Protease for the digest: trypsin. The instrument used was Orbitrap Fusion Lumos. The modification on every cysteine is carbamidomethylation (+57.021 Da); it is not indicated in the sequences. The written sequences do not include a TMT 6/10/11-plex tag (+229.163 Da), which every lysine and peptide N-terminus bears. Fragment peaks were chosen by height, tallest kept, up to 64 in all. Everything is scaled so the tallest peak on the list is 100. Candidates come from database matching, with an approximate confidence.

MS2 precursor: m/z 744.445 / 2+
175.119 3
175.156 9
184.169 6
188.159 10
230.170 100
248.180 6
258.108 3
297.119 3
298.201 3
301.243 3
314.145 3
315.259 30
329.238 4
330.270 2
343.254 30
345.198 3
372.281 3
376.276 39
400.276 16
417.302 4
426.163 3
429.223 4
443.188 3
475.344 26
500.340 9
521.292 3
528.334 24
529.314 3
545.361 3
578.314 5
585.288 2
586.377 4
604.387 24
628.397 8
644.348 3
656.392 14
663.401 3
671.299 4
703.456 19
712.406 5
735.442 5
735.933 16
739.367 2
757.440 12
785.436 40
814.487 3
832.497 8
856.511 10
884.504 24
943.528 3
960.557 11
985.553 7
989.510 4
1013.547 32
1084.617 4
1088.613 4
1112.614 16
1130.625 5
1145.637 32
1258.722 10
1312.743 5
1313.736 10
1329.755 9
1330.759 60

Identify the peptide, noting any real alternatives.
IGQQEVEVK (firm)

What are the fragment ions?
230.170 tag ion; 258.108 int(QE); 314.145 int(GQQ); 315.259 a1; 343.254 b1; 372.281 a2; 376.276 y1; 400.276 b2; 443.188 int(GQQE); 475.344 y2; 500.340 a3; 528.334 b3; 586.377 y3-H2O; 604.387 y3; 628.397 a4; 656.392 b4; 703.456 y4; 735.442 prec-H2O(2+); 735.933 prec-NH3(2+); 757.440 a5; 785.436 b5; 814.487 y5-H2O; 832.497 y5; 856.511 a6; 884.504 b6; 943.528 y6-NH3; 960.557 y6; 985.553 a7; 1013.547 b7; 1084.617 a8; 1088.613 y7; 1112.614 b8; 1145.637 y8

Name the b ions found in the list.
b1, b2, b3, b4, b5, b6, b7 and b8.

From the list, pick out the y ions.
y1, y2, y3, y4, y5, y6, y7 and y8.

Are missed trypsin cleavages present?
None present.